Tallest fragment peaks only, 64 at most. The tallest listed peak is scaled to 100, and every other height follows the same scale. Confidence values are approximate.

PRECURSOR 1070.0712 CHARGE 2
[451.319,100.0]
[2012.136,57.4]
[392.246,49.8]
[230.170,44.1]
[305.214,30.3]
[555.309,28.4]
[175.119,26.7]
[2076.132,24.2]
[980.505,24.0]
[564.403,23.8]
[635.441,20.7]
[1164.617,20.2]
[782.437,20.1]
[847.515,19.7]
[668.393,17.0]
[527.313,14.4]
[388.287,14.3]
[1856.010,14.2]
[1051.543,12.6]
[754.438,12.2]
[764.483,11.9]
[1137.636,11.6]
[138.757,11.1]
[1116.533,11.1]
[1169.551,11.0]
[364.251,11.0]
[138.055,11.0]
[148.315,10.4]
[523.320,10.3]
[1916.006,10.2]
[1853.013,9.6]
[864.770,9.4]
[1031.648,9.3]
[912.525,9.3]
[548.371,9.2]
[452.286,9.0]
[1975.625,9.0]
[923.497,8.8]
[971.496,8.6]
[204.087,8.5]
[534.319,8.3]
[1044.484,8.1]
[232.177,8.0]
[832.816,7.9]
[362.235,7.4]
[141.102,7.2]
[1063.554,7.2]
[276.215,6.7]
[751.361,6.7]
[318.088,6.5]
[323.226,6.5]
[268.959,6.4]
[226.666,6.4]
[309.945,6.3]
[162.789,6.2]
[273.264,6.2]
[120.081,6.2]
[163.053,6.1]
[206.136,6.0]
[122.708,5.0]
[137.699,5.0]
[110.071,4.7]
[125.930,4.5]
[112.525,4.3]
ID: (tmtpro)-SYLNM(ox)DAIM(ox)EAIK(tmtpro), confident
Calculated monoisotopic mass: 2138.1249 Da; Mass error: +1.4 ppm; Intensity explained: 45%; From protein: Propionyl-CoA carboxylase alpha chain, mitochondrial (Pcca, Q91ZA3); Organism: Mus musculus; Stretches of unproven order: M5-M9
Labelled peaks:
451.319 y1
564.403 y2
635.441 y3
764.483 y4
392.246 b1
555.309 b2
668.393 b3
782.437 b4
847.515 y5-CH4SO
980.505 b6-CH4SO
1051.543 b7-CH4SO
1164.617 b8-CH4SO
364.251 a1
527.313 a2
754.438 a4
305.214 tag ion

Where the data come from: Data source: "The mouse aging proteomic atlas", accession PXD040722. organism=Mus musculus. Recorded for this sample: strain: C57BL/6J; genotype: wild type; mixed in run: ages 6, 15, 24 and 30 months. Digest: trypsin. Measurements were performed with Orbitrap Fusion Lumos as the instrument.